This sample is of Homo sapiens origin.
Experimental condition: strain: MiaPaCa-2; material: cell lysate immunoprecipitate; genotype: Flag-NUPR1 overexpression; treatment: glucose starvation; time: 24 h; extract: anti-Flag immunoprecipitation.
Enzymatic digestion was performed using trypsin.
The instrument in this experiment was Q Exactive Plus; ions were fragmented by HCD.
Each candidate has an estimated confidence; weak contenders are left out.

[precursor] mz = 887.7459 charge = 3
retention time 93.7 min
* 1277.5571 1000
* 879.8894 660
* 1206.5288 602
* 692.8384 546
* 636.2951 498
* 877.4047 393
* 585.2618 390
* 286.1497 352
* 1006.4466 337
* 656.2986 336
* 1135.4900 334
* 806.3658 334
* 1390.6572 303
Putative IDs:
* REPSDAKTEEQIAAEEAWNETEK	strong, 90%
Share of listed intensity explained: 100%
Bonds covered: 10 of 22
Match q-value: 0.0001
From protein: Unconventional myosin-XVIIIa (MYO18A, Q92614)
Residues: 329-351
Species: Homo sapiens
Observed mass: 2660.216 Da
Peak identities:
ion	m/z
b(2)	286.1497
b(5)	585.2618
b(11)++	636.2951
b(6)	656.2986
b(12)++	692.8384
y(6)	806.3658
y(7)	877.4047
y(15)-H2O++	879.8894
y(8)	1006.4466
y(9)	1135.4900
y(10)	1206.5288
y(11)	1277.5571
y(12)	1390.6572